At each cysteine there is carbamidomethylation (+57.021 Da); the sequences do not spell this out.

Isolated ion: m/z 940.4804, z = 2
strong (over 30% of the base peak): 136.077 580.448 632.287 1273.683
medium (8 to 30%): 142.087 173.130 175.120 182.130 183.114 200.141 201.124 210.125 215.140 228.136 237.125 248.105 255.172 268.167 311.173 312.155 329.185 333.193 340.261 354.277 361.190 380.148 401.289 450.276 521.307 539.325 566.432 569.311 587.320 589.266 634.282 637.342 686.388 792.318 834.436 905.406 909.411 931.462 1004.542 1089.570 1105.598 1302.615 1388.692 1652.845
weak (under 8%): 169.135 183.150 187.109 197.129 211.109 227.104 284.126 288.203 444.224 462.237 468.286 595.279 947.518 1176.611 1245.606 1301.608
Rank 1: QVTYDPATGLCCLIIR
P(correct): 99%
Mods: only the fixed ones; Elemental formula: C81H134N22O25S2; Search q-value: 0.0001; Protein: Kettin, putative (IscW_ISCW017764, B7PGA6); Position in protein: 73-88; Taxon: Ixodes scapularis; Observed mass: 1878.946 Da
Identified fragments: 175.120 y1 | 288.203 y2 | 401.289 y3 | 834.436 y6 | 947.518 y7 | 1004.542 y8 | 1105.598 y9 | 1176.611 y10 | 1273.683 y11 | 637.342 y11++ | 1388.692 y12 | 1652.845 y14 | 228.136 b2 | 329.185 b3 | 210.125 b2-H2O | 211.109 b2-NH3 | 311.173 b3-H2O | 312.155 b3-NH3 | 589.266 b5-H2O | 200.141 a2 | 931.462 precursor-H2O++ | 173.130 int. VT-CO | 183.114 int. VT-H2O | 201.124 int. VT | 284.126 int. DPA | 340.261 int. LII | 380.148 int. TYD | 136.077 imm(Y)

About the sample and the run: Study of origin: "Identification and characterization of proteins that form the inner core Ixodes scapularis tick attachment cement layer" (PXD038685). The study covers Ixodes scapularis and Oryctolagus cuniculus. The study identifies proteins forming the inner core layer of Ixodes scapularis attachment cement, aiming to find targets whose disruption would prevent tick feeding. Cement was isolated by laser-capture microdissection from cryosections of rabbit skin biopsies at sites where adult female ticks had been attached for 6 h or 24 h, and proteins were identified by LC-MS/MS, with unfed tick mouthparts used for comparison. Conditions of this sample: extract: urea protein extract, trypsin digest. The peptides result from digestion with trypsin. The data come from Q Exactive HF.